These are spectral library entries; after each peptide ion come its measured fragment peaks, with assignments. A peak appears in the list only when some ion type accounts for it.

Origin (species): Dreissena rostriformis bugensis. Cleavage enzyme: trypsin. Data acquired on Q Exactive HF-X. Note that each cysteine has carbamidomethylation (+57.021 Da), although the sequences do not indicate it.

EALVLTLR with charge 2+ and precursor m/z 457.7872
158.093,12 = y1-NH3; 173.092,17 = a2; 175.119,100 = y1; 183.077,19 = b2-H2O; 201.088,25 = b2
271.177,23 = y2-NH3; 288.204,35 = y2; 296.162,9 = b3-H2O; 389.249,32 = y3; 502.335,81 = y4
601.402,52 = y5; 714.486,24 = y6
Confidence in the match: 98%